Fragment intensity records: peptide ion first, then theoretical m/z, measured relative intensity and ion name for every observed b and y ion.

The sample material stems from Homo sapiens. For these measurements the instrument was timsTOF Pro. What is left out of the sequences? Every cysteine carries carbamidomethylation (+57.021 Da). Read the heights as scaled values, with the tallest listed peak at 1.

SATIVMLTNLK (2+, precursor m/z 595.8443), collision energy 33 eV
260.124 -> 0.731 = b3
472.277 -> 0.277 = b5
475.287 -> 0.485 = y4
719.412 -> 0.461 = y6
818.480 -> 0.762 = y7
931.492 -> 1.000 = b9
931.565 -> 0.969 = y8
1032.612 -> 0.400 = y9
1103.649 -> 0.362 = y10

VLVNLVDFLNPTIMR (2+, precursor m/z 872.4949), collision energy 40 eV
312.228 -> 0.545 = b3
426.271 -> 0.650 = b4
539.355 -> 0.366 = b5
617.344 -> 0.935 = y5
638.424 -> 0.610 = b6
731.387 -> 0.732 = y6
753.451 -> 0.732 = b7
844.471 -> 0.471 = y7
991.539 -> 0.789 = y8
1013.603 -> 0.846 = b9
1106.566 -> 1.000 = y9
1127.646 -> 0.708 = b10
1205.635 -> 0.398 = y10
1318.719 -> 0.577 = y11
1432.762 -> 0.374 = y12

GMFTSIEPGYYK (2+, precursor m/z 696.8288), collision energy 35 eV
310.176 -> 0.240 = y2
336.138 -> 0.152 = b3
437.185 -> 0.317 = b4
473.239 -> 0.163 = y3
524.217 -> 0.145 = b5
530.261 -> 0.110 = y4
627.314 -> 1.000 = y5
637.301 -> 0.176 = b6
756.356 -> 0.566 = y6
863.397 -> 0.222 = b8
869.440 -> 0.399 = y7
956.472 -> 0.568 = y8
1057.520 -> 0.399 = y9
1204.589 -> 0.220 = y10

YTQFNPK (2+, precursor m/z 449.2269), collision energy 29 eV
244.166 -> 0.667 = y2
265.118 -> 0.815 = b2
358.208 -> 1.000 = y3
505.277 -> 0.660 = y4
633.336 -> 0.376 = y5
734.383 -> 0.418 = y6
751.341 -> 0.319 = b6

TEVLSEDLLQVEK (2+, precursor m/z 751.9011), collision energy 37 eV
231.098 -> 0.818 = b2
330.166 -> 1.000 = b3
375.224 -> 0.162 = y3
443.250 -> 0.584 = b4
503.282 -> 0.578 = y4
659.325 -> 0.539 = b6
729.451 -> 0.266 = y6
774.352 -> 0.227 = b7
844.477 -> 0.682 = y7
973.520 -> 0.610 = y8
1000.520 -> 0.377 = b9
1060.552 -> 0.351 = y9
1173.636 -> 0.532 = y10
1272.705 -> 0.253 = y11
1401.747 -> 0.578 = y12

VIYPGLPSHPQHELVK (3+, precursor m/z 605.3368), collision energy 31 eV
376.223 -> 0.621 = b3
488.308 -> 0.523 = y4
586.315 -> 0.569 = y10 2+
671.367 -> 0.876 = y12 2+
719.894 -> 1.000 = y13 2+
801.425 -> 0.516 = y14 2+
827.466 -> 0.418 = b8
850.478 -> 0.614 = y7
987.537 -> 0.373 = y8
1074.569 -> 0.484 = y9
1171.622 -> 0.353 = y10
1341.727 -> 0.124 = y12